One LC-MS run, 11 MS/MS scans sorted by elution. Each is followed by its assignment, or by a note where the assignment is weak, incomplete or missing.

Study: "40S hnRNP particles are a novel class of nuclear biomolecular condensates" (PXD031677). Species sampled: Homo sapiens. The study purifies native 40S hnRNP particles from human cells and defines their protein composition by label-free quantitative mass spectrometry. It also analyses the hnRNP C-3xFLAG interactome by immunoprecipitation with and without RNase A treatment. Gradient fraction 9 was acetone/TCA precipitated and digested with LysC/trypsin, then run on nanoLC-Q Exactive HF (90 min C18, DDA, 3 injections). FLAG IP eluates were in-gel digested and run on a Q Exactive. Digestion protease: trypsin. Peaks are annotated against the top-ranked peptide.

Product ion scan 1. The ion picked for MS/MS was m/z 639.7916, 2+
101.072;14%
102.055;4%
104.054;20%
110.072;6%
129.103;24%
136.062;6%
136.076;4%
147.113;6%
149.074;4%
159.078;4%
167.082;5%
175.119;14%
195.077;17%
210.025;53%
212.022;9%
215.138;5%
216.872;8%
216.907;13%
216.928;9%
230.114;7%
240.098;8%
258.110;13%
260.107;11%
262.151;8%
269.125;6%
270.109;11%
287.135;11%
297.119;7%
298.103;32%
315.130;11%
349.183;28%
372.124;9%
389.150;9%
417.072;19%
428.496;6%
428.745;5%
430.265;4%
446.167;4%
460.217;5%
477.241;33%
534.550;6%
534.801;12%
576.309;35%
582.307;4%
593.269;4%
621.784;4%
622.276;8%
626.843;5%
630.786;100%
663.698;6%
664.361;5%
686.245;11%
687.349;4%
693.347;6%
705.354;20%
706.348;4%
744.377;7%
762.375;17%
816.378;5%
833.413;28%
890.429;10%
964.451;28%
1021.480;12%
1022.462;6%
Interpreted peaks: precursor-H2O^2 = 630.786 | y5 = 576.309 | y4 = 477.241 | b2-NH3 = 298.103 | y8 = 964.451 | y7 = 833.413 | y3 = 349.183 | y6 = 705.354 | imm. M = 104.054 | a1 = 101.072 | y1 = 175.119 | internal-QE = 258.110 | b5-NH3 = 686.245 | internal-MQ = 260.107 | a2 = 287.135 | b2 = 315.130 | internal-MQE = 389.150 | y2 = 262.151 | internal-QE-H2O = 240.098 | internal-QE-CO = 230.114 | b2-H2O = 297.119 | y7-NH3 = 816.378 | y4-NH3 = 460.217 | imm. E = 102.055 | b3 = 446.167
Shortlist:
1. QE[Carbamidomethyl]MQEVQSSR [tentative]
2. [Carbamidomethyl]-QEMQEVQSSR [doubtful]

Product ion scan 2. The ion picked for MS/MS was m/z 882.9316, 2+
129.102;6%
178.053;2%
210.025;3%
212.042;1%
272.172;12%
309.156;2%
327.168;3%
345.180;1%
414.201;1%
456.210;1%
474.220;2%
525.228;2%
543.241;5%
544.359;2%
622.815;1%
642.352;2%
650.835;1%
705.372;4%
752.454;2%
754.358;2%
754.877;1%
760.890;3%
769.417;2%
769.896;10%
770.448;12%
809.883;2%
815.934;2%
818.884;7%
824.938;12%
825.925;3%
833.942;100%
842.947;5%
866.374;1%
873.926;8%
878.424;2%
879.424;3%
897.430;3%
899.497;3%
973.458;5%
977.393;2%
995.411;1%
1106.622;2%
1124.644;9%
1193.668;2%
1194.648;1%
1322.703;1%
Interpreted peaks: y6 = 770.448 | y9 = 1124.644 | precursor-H2O^2 = 873.926 | y1-H2O = 129.102 | y7 = 899.497 | b9-H2O = 977.393 | b14^2 = 809.883 | y4 = 544.359 | y6-H2O = 752.454 | y9-H2O = 1106.622 | b9 = 995.411 | b8 = 866.374
Shortlist:
1. GEEGH[Oxidation]DPKEPEQLRK [doubtful]

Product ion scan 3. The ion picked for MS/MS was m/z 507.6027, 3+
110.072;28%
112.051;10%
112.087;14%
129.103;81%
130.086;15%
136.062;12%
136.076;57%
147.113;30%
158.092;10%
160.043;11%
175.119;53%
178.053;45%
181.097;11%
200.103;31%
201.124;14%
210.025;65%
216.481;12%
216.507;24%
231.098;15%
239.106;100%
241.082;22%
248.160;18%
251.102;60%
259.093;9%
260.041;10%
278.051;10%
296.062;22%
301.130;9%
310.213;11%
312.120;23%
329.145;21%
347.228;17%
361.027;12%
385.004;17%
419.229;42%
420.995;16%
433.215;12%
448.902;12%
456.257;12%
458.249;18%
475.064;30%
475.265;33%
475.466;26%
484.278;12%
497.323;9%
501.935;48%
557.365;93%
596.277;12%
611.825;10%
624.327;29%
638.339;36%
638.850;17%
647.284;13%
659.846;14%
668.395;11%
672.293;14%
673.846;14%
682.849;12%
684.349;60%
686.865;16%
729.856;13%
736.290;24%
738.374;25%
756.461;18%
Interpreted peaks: y6 = 684.349 | y1 = 175.119 | b8^2 = 419.229 | y12-NH3^2 = 638.339 | b6 = 624.327 | y13-NH3^2 = 686.865 | imm. R-NH3 = 112.087 | b13^2 = 673.846 | y4 = 456.257 | y1-NH3 = 158.092
Shortlist:
1. MPPGR[Dimethyl]GGRPMPPSR [doubtful]
2. MPPGRGGR[Dimethyl]PMPPSR [doubtful]

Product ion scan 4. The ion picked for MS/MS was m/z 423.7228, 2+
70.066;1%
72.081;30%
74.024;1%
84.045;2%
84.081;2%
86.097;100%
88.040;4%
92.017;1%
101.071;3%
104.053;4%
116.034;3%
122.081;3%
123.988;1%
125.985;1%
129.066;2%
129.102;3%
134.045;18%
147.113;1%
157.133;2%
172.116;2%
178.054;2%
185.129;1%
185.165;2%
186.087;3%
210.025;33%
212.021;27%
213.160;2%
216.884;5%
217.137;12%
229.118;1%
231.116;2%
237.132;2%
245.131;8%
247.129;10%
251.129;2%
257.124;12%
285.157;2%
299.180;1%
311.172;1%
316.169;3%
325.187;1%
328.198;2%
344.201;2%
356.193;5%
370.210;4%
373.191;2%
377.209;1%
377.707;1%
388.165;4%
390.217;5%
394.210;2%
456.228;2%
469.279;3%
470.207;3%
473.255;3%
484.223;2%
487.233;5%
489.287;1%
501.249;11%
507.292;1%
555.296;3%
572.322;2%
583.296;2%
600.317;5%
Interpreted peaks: imm. L/I = 86.097 | imm. V = 72.081 | y1 = 134.045 | internal-AGQ = 257.124 | a2 = 217.137 | b5 = 501.249 | y2 = 247.129 | b2 = 245.131 | internal-AGQV = 356.193 | b6 = 600.317 | imm. M = 104.053 | imm. D = 88.040 | internal-IAGQ = 370.210 | b3 = 316.169 | imm. Q = 101.071 | internal-GQ = 186.087 | y1-H2O = 116.034 | a5 = 473.255 | internal-VL = 213.160 | imm. Q-NH3 = 84.045 | b5-NH3 = 484.223 | internal-IA-CO = 157.133 | b4 = 373.191 | b6-NH3 = 583.296 | internal-GQV = 285.157 | internal-VL-CO = 185.165 | a6 = 572.322 | internal-AG = 129.066 | internal-IA = 185.129 | y2-H2O = 229.118
Shortlist:
1. MIAGQVLD [confident]
Theoretical neutral mass: 845.4317 Da; Error: -0.8 ppm; Residues whose order the peaks leave open: M1-I2

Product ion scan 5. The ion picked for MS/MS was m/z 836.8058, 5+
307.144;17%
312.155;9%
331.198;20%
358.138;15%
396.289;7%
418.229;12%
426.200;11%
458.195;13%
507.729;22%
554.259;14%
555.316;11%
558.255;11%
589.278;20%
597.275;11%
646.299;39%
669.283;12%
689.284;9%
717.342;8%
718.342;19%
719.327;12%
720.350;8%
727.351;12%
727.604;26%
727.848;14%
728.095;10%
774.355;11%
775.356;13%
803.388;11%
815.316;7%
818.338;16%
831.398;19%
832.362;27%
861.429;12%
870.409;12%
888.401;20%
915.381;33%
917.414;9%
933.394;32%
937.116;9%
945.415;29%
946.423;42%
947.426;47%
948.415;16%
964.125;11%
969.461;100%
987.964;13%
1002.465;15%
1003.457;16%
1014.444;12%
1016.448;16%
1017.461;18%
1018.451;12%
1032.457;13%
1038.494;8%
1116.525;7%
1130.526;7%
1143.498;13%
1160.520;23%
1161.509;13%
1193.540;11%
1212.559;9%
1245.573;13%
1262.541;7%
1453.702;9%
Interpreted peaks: y26^3 = 969.461 | b8-H2O = 915.381 | b8 = 933.394 | b10 = 1160.520 | y3 = 331.198 | b3 = 358.138 | b5 = 554.259 | y17^2 = 987.964 | b10-NH3 = 1143.498 | b9 = 1032.457 | b9-H2O = 1014.444 | b6 = 669.283 | y4 = 418.229 | y8 = 861.429 | internal-NPVD = 426.200 | y26^2 = 1453.702 | y25^3 = 937.116 | internal-PVD = 312.155 | y18^2 = 1038.494 | b7-NH3 = 815.316
Shortlist:
1. NENPVDYTVQIPPSTTYAITPMKRPMEEDGEEKSPSK selected as M+1 [fairly confident]
Theoretical neutral mass: 4177.9824 Da; Residues whose order the peaks leave open: N1-N3, P4-V5, Y7-T8, P13-I19, P21-D29, G30-K33, P35-K37

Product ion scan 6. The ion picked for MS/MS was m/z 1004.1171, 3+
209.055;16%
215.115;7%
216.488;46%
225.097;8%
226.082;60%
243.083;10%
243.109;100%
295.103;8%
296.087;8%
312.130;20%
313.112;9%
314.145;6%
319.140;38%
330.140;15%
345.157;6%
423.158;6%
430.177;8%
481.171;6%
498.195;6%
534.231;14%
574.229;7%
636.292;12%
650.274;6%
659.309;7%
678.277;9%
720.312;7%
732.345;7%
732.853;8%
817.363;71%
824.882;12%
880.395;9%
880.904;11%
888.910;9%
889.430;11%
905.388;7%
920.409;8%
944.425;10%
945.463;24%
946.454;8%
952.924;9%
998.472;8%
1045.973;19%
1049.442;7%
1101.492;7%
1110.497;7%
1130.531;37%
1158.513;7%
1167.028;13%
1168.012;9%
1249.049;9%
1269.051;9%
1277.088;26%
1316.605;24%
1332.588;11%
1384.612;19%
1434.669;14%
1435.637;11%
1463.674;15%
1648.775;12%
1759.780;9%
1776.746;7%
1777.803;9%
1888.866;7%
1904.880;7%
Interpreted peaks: b2 = 243.109 | y6 = 817.363 | b2-NH3 = 226.082 | y2 = 319.140 | y9 = 1130.531 | y20^2 = 1277.088 | y10 = 1316.605 | y7 = 945.463 | b3-H2O = 312.130 | y22^2 = 1384.612 | y16^2 = 1045.973 | b3 = 330.140 | y11 = 1463.674 | y4 = 534.231 | y18^2 = 1167.028 | internal-PWSQH = 636.292 | y13^2 = 824.882 | y13 = 1648.775 | y21-NH3^2 = 1332.588 | y14-NH3^2 13C = 880.904 | y15-NH3^2 = 944.425 | y14-NH3 = 1759.780 | b6 = 678.277 | y14^2 = 888.910 | b3-NH3 = 313.112 | y14-NH3^2 = 880.395 | b2-H2O = 225.097 | y3-NH3 = 430.177 | y11^2 13C = 732.853 | y17-NH3^2 = 1101.492 | y15 = 1904.880 | a2 = 215.115 | y11^2 = 732.345 | y5 = 720.312 | y18-NH3^2 = 1158.513 | b5-NH3 = 498.195 | internal-QQG = 314.145
Shortlist:
1. NQSQGYNQWQQGQFWGQKPWSQHY [confident]
Theoretical neutral mass: 3009.3331 Da; Error: -1.2 ppm; Residues whose order the peaks leave open: N1-Q2, G5-Y6, N7-Q8, G12-Q13, G16-Q17, S21-Q22, H23-Y24

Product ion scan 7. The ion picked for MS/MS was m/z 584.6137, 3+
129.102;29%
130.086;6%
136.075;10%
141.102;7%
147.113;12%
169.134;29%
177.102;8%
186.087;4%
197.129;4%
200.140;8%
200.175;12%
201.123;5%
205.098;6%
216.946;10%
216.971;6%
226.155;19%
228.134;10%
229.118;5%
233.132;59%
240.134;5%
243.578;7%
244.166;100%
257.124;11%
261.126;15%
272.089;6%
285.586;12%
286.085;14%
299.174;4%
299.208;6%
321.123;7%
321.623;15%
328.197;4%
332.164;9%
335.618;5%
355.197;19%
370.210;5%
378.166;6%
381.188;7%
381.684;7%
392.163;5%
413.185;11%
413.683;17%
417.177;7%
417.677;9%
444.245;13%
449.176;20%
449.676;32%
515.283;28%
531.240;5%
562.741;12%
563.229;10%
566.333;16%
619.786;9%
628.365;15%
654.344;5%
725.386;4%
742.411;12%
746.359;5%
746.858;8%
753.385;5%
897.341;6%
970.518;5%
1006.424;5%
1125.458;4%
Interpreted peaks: y2 = 244.166 | a2 = 233.132 | y1-H2O = 129.102 | y5 = 515.283 | y2-H2O = 226.155 | y3-H2O = 355.197 | y6 = 628.365 | b2 = 261.126 | y4 = 444.245 | y7 = 742.411 | y1 = 147.113 | internal-AGQ = 257.124 | b3 = 332.164 | y14^2 13C = 746.858 | b8 = 897.341 | y1-NH3 = 130.086 | y14^2 = 746.359 | internal-IAGQ = 370.210 | b2-CH4SO = 197.129 | y7-NH3 = 725.386 | internal-NLA = 299.174
Shortlist:
1. M[Oxidation]IAGQVLDINLAAEPK and an iron(III) ion in place of three protons (+52.911 Da), position not fixed by the fragments [fairly confident]

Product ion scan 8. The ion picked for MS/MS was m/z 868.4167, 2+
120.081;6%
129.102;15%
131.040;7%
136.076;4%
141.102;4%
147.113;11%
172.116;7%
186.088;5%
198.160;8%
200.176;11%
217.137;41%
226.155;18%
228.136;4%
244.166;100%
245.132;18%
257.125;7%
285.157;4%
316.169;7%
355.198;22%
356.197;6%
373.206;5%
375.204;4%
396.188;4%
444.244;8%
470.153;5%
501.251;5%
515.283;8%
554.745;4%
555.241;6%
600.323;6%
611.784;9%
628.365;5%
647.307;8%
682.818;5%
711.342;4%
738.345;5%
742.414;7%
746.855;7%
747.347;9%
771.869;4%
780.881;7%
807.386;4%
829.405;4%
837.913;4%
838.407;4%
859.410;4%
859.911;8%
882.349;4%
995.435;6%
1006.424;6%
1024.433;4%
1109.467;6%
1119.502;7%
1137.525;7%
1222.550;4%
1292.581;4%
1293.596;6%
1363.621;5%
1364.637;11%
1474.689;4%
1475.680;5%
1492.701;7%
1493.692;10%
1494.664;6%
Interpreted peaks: y2 = 244.166 | a2 = 217.137 | y3-H2O = 355.198 | b2 = 245.132 | y2-H2O = 226.155 | y1-H2O = 129.102 | y1 = 147.113 | y4 = 444.244 | precursor-NH3^2 = 859.911 | y5 = 515.283 | y7 = 742.414 | b3 = 316.169 | y10-NH3 = 1119.502 | internal-AGQ = 257.125 | b6 = 600.323 | internal-GQ = 186.088 | y6 = 628.365 | b5 = 501.251 | b13 = 1363.621 | y3 = 373.206 | y14-NH3 13C = 1475.680 | internal-GQV = 285.157 | y14-NH3 = 1474.689 | internal-QV = 228.136 | precursor-H2O^2 = 859.410 | b12 = 1292.581
Shortlist:
1. MIAGQVLDINLAAEPK and an iron(III) ion in place of three protons (+52.911 Da), position not fixed by the fragments [fairly confident]

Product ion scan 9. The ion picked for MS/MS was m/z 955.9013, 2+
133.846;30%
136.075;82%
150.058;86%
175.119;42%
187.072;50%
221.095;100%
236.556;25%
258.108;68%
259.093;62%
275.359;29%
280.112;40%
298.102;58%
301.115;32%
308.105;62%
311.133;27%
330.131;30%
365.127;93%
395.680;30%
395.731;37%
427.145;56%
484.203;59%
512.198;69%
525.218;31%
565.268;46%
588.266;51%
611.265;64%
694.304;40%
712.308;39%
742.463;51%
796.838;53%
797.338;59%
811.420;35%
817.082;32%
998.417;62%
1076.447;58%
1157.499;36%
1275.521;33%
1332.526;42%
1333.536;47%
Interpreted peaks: y2 = 221.095 | b3 = 365.127 | y1 = 150.058 | imm. Y = 136.075 | b4 = 512.198 | internal-ADA = 258.108 | b5 = 611.265 | b2 = 308.105 | a4 = 484.203 | b9 = 1076.447 | a2 = 280.112 | b6-H2O = 694.304 | b6 = 712.308 | b10-H2O = 1157.499 | internal-EEA = 330.131
Shortlist:
1. C[Carbamidomethyl]FGFVTYSNVEEADAAM [confident]
Theoretical neutral mass: 1909.7863 Da; Error: +0.9 ppm; Residues whose order the peaks leave open: C1-F2, Y7-N9, V10-A15

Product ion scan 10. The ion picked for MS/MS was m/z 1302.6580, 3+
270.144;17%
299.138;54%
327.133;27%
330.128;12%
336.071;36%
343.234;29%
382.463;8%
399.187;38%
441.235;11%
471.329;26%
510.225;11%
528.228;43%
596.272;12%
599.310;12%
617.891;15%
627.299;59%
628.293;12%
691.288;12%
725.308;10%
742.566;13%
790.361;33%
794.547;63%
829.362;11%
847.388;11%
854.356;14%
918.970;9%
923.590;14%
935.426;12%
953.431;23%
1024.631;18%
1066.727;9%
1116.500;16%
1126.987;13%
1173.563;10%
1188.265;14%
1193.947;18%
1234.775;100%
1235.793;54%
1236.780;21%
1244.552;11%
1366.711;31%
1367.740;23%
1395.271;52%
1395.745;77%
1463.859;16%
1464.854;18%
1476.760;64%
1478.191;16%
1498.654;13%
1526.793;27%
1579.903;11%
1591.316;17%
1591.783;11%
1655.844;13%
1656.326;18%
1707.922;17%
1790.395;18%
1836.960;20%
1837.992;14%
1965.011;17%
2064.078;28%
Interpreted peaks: y11 = 1234.775 | y25^2 = 1395.745 | y7 = 794.547 | internal-PTAEEV = 627.299 | a2 = 299.138 | internal-PTAEE = 528.228 | internal-PTAE = 399.187 | y3 = 343.234 | y27^2 = 1526.793 | b2 = 327.133 | y4 = 471.329 | b8 = 953.431 | y9 = 1024.631 | y32^3 = 1193.947 | y13 = 1464.854 | y32^2 = 1790.395 | y28^2 = 1591.316 | internal-PTA = 270.144 | b9 = 1116.500 | y11^2 = 617.891 | y8 = 923.590 | b7 = 854.356 | y16 = 1837.992 | y29^2 = 1655.844 | b13 = 1498.654 | b8-H2O = 935.426 | b5 = 596.272 | internal-AEE = 330.128 | internal-TQ[Deamidated]PL = 441.235 | y14 = 1579.903 | b6 = 725.308
Shortlist:
1. YYPTAEEVYGPEVETIVQEEDTQ[Deamidated]PLTEPIIKPVK [leaning]
2. YYPTAEEVYGPEVETIVQ[Deamidated]EEDTQPLTEPIIKPVK [doubtful]

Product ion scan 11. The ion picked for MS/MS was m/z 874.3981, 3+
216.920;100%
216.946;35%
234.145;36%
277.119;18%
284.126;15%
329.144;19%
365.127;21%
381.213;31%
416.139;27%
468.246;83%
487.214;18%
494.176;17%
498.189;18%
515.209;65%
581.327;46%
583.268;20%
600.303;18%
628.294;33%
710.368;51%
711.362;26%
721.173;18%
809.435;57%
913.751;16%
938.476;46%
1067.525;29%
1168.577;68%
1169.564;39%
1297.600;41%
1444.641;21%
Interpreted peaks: y4 = 468.246 | y10 = 1168.577 | b5 = 515.209 | y7 = 809.435 | y6 = 710.368 | y5 = 581.327 | y8 = 938.476 | y11 = 1297.600 | y2 = 234.145 | b6 = 628.294 | y3 = 381.213 | y9 = 1067.525 | b4 = 416.139 | internal-GC[Carbamidomethyl]F = 365.127 | internal-NDV = 329.144 | a5 = 487.214 | b5-NH3 = 498.189 | internal-FE = 277.119
Shortlist:
1. GENDVIGC[Carbamidomethyl]FANFETEEVELSFSK [confident]
Theoretical neutral mass: 2620.1639 Da; Error: +3.3 ppm; Residues whose order the peaks leave open: G1-D4, G7-F12, S22-K23